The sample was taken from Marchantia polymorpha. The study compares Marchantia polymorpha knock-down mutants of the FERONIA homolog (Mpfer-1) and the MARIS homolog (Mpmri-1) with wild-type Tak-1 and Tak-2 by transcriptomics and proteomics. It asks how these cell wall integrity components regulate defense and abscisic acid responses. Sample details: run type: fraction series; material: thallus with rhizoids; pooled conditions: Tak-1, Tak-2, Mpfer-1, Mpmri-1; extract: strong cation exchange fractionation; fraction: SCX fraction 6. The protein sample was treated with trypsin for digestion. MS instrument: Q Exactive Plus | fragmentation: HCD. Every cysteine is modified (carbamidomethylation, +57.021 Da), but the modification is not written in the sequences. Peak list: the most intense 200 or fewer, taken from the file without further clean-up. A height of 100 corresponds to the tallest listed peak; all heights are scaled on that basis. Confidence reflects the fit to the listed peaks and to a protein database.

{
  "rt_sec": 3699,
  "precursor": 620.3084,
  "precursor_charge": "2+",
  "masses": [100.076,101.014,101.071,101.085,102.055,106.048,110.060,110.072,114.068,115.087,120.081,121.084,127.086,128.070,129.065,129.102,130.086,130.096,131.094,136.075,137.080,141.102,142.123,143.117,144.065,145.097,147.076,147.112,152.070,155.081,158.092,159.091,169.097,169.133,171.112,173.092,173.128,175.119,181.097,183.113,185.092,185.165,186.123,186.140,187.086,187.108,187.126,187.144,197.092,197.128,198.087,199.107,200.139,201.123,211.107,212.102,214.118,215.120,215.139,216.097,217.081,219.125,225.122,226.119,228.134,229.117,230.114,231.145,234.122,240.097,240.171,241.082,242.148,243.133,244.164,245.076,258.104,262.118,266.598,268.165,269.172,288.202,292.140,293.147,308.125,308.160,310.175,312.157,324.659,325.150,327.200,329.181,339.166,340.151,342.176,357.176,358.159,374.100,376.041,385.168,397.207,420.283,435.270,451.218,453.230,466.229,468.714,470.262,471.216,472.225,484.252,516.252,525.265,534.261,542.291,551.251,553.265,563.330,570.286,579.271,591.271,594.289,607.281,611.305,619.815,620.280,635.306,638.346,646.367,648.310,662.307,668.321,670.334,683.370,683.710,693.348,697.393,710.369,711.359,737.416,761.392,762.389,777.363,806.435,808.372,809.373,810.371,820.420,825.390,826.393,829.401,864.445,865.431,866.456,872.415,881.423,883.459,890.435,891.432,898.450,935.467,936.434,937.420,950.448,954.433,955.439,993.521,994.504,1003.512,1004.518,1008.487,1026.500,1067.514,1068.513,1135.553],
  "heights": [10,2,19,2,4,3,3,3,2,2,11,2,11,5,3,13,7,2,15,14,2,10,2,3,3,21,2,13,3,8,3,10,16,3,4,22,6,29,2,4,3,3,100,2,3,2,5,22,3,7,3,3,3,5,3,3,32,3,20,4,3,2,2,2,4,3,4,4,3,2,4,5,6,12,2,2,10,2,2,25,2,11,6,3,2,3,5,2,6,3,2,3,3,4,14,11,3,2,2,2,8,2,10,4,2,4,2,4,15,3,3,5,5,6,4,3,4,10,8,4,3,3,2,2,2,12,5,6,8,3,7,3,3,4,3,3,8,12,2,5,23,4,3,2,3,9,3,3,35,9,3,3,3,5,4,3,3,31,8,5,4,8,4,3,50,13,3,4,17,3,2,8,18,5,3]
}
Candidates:
1) ATIEDM(+15.99)QFLR - 99%
Mods: oxidation on M6 | Molecular formula: C53H86N14O18S | Mass error: +4.6 ppm | Matched intensity: 36% | Backbone bonds with an ion: 8 of 9 | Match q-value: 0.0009 | From protein: Prefoldin subunit 3 (AXG93_517s1130, A0A176VI30) | Taxon: Marchantia polymorpha
Fragment ions:
imm. Q	101.071
imm. E	102.055
imm. F	120.081
imm. F M+1	121.084
a2	145.097
b2-H2O	155.081
y1-NH3	158.092
b2	173.092
y1	175.119
b3-H2O	268.165
y2	288.202
internal-IED-H2O	340.151
internal-IED	358.159
b4-H2O	397.207
y3	435.270
y7-H2O++	468.714
y8++	534.261
y4	563.330
precursor-H2O++	611.305
y5-CH4SO	646.367
y5	710.369
y6-CH4SO	761.392
y6-CH4SO M+1	762.389
y6	825.390
y6 M+1	826.393
y7-CH4SO	890.435
y7-CH4SO M+1	891.432
y7	954.433
y7 M+1	955.439
y8-CH4SO	1003.512
y8-CH4SO M+1	1004.518
y8	1067.514
y8 M+1	1068.513